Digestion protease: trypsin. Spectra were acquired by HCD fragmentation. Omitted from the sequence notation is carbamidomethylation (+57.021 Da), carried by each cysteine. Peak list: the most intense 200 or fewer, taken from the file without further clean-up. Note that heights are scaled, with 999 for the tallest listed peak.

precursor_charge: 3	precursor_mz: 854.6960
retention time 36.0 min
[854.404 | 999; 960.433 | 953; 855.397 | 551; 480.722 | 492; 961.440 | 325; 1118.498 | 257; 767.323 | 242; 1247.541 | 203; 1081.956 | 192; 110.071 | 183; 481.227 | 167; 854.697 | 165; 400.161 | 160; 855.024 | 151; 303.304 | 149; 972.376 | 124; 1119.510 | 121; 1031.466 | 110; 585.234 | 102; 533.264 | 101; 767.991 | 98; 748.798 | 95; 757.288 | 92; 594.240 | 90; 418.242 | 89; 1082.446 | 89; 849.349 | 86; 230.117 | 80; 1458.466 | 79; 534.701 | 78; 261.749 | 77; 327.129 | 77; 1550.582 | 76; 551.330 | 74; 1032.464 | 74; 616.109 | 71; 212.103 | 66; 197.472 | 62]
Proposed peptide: DFHNENTNNTQESAPNTDDRDK, probability 0.90
Elemental formula: C101H152N34O45
Mass error: +0.4 ppm
Backbone bonds with an ion: 11 of 21
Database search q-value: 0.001
Precursor neutral mass: 2561.066 Da
Peak assignments: 110.071 -> H immonium, 212.103 -> PN internal, 400.161 -> b3, 418.242 -> y3, 480.722 -> y8(2+), 481.227 -> y8(2+) isotope, 533.264 -> y4, 534.701 -> b9-H2O(2+), 585.234 -> b10-H2O(2+), 594.240 -> b10(2+), 757.288 -> b6, 767.323 -> y20(3+), 854.697 -> p(3+), 855.024 -> p(3+) isotope, 960.433 -> y8, 961.440 -> y8 isotope, 972.376 -> b8, 1031.466 -> y9, 1032.464 -> y9 isotope, 1081.956 -> y19(2+), 1118.498 -> y10, 1119.510 -> y10 isotope, 1247.541 -> y11